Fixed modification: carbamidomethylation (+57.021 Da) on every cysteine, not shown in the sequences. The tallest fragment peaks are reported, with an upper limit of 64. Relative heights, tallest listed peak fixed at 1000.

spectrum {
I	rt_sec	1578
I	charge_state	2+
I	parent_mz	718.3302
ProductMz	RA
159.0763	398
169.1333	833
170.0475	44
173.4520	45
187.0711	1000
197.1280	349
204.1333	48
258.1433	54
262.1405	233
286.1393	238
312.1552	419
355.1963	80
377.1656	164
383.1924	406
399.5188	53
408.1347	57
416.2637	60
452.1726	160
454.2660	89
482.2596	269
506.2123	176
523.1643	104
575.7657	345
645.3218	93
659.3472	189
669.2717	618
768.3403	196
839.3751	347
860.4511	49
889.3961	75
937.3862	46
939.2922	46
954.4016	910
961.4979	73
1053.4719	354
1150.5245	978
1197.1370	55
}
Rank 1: GEVPVDAVYEDDK
Conf.: very strong, 99%
Alternatives: none found
PTMs: none | Chemical formula: C62H94N14O25 | Calculated mass: 1434.6515 Da | Precursor error: -3.9 ppm | Cleavages seen: 10 of 12 | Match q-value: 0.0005 | Neutral mass: 1434.646 Da
Annotated peaks: b2 (187.0711), y10 (1150.5245), y8 (954.4016), int(VP-CO) (169.1333), y5 (669.2717), int(PVD) (312.1552), b4 (383.1924), a2 (159.0763), y9 (1053.4719), int(VP) (197.1280), y7 (839.3751), y10++ (575.7657), b5 (482.2596), b3 (286.1393), y2 (262.1405), y6 (768.3403), y4 (506.2123), y3 (377.1656), int(YEDD) (523.1643), int(PVDAVY) (645.3218), a5 (454.2660), a4 (355.1963), a3 (258.1433)

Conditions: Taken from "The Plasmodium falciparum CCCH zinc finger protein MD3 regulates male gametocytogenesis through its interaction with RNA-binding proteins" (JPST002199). The study asks how the CCCH zinc finger protein MD3 controls male gametocyte development in Plasmodium falciparum. Proximity labelling (BioID) of MD3 in gametocytes, followed by mass spectrometry of the biotinylated proteins, was used to map its interaction network. Sample conditions: organism: Plasmodium falciparum. Enzyme used for proteolysis: trypsin. These are HCD spectra.